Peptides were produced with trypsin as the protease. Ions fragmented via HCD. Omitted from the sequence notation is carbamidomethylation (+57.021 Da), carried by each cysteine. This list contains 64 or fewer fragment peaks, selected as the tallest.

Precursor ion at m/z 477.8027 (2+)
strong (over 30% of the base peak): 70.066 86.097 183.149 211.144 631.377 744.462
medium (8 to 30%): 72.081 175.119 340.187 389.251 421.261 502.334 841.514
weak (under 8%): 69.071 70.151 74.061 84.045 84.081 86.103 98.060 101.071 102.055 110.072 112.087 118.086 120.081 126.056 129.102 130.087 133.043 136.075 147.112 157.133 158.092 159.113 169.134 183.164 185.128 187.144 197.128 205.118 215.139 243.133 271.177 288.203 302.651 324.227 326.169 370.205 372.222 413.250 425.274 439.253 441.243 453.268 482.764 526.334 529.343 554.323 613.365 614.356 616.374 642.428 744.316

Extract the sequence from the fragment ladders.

The precursor is at m/z 477.8027, its charge is 2+, and its neutral mass is 953.591 Da.

Reading from the C-terminal end, the y series starts at water plus a proton (19.018):
y1 175.119: +156.101 = R
y2 288.203: +113.084 = L/I
y3 389.251: +101.048 = T
y4 502.334: +113.083 = L/I
y5 631.377: +129.043 = E
y6 744.462: +113.085 = L/I
y7 841.514: +97.052 = P
MH+ - last y ion: 113.08 = L/I

The b-ion series, read from the N-terminus, with a start of 1.007 (one proton):
b2 211.144: +210.137 = a mass that would fit L/I + P
b3 324.227: +113.083 = L/I
b4 453.268: +129.041 = E

Record: peptide LPIEITLR, matched; mass 953.591 Da, calculated. Caveat: nothing in these steps tells L from I.

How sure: 0.99
What each peak is:
70.07	immonium P
74.06	immonium T
84.05	immonium E-H2O
86.10	immonium L/I
102.06	immonium E
112.09	immonium R-NH3
158.09	y(1)-NH3
175.12	y(1)
183.15	a(2)
187.14	int(IT-CO)
197.13	int(IT-H2O)
211.14	b(2)
215.14	int(IT)
243.13	int(IE)
271.18	y(2)-NH3
288.20	y(2)
324.23	b(3)
340.19	int(PIE)
372.22	y(3)-NH3
389.25	y(3)
421.26	y(7)++
425.27	a(4)
453.27	b(4)
502.33	y(4)
613.37	y(5)-H2O
614.36	y(5)-NH3
631.38	y(5)
744.46	y(6)
841.51	y(7)